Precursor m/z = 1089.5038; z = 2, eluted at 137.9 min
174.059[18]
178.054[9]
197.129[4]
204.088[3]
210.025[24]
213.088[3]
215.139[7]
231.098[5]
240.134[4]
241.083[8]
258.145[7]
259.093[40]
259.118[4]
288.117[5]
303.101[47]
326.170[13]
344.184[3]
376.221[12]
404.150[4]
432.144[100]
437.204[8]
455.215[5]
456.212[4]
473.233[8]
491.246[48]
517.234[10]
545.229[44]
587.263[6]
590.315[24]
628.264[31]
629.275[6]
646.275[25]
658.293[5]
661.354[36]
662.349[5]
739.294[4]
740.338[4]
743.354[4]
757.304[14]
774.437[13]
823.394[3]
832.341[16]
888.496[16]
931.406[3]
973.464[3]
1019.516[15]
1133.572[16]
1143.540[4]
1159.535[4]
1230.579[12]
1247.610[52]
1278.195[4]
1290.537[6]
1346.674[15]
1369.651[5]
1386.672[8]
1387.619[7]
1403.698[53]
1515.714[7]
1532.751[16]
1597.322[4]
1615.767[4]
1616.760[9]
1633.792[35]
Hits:
#1 [+42.0106]-MEEITEGVNNMNLAVDTQK (confidence 99%)
PTMs: acetylation on the N-terminus; Chemical formula: C89H148N24O35S2; Calculated monoisotopic mass: 2176.9980 Da; Mass error: -2.3 ppm; Intensity explained: 85%; Bond coverage: 16 of 18; Organism: Arabidopsis thaliana
Fragment assignments: {"174.059": "b1", "197.129": "int(IT-H2O)", "213.088": "int(TE-H2O)", "215.139": "int(IT)", "231.098": "int(TE)", "241.083": "int(EE-H2O)", "258.145": "y2-NH3", "259.093": "int(EE)", "288.117": "int(TEG)", "303.101": "b2", "326.170": "int(EIT-H2O)", "344.184": "int(EIT)", "376.221": "y3", "404.150": "a3", "432.144": "b3", "473.233": "y4-H2O", "491.246": "y4", "517.234": "a4", "545.229": "b4", "590.315": "y5", "628.264": "b5-H2O", "646.275": "b5", "661.354": "y6", "757.304": "b6-H2O", "774.437": "y7", "832.341": "b7", "931.406": "b8", "1019.516": "y9", "1133.572": "y10", "1230.579": "y11-NH3", "1247.610": "y11", "1290.537": "b11", "1346.674": "y12", "1386.672": "y13-NH3", "1403.698": "y13", "1515.714": "y14-NH3", "1532.751": "y14", "1615.767": "y15-H2O", "1616.760": "y15-NH3", "1633.792": "y15"}

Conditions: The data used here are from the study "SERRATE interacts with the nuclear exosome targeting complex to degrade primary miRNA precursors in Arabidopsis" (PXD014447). The sample under study is from Arabidopsis thaliana. Peptides were produced with trypsin as the protease. The mass spectrometer was Q Exactive.